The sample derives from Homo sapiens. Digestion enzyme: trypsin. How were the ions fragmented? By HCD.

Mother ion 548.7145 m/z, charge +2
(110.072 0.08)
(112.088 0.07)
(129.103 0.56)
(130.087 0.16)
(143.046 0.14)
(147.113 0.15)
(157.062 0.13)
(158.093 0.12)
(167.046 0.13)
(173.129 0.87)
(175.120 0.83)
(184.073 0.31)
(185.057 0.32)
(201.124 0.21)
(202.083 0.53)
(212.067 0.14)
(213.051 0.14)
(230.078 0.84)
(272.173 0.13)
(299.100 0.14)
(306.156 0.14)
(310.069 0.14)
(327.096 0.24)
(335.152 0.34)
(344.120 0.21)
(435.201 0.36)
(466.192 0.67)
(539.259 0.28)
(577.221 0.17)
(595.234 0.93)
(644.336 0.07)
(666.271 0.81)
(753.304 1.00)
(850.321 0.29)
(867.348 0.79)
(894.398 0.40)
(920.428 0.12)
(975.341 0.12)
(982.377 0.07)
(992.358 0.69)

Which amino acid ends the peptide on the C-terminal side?
Arginine (R).

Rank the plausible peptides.
NDNSAEMC(+57.02)R
How sure: 0.99

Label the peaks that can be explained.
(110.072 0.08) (?)
(112.088 0.07) (R-17 immonium)
(129.103 0.56) (?)
(130.087 0.16) (?)
(143.046 0.14) (?)
(147.113 0.15) (?)
(157.062 0.13) (?)
(158.093 0.12) (y1-17)
(167.046 0.13) (?)
(173.129 0.87) (?)
(175.120 0.83) (y1)
(184.073 0.31) (?)
(185.057 0.32) (?)
(201.124 0.21) (?)
(202.083 0.53) (a2)
(212.067 0.14) (b2-18)
(213.051 0.14) (b2-17)
(230.078 0.84) (b2)
(272.173 0.13) (?)
(299.100 0.14) (?)
(306.156 0.14) (?)
(310.069 0.14) (?)
(327.096 0.24) (b3-17)
(335.152 0.34) (y2)
(344.120 0.21) (b3)
(435.201 0.36) (?)
(466.192 0.67) (y3)
(539.259 0.28) (?)
(577.221 0.17) (y4-18)
(595.234 0.93) (y4)
(644.336 0.07) (?)
(666.271 0.81) (y5)
(753.304 1.00) (y6)
(850.321 0.29) (y7-17)
(867.348 0.79) (y7)
(894.398 0.40) (?)
(920.428 0.12) (?)
(975.341 0.12) (?)
(982.377 0.07) (y8)
(992.358 0.69) (?)

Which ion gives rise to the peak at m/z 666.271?
The m/z 666.271 peak is y5, meaning the last 5 residues (AEMCR), charge 1+.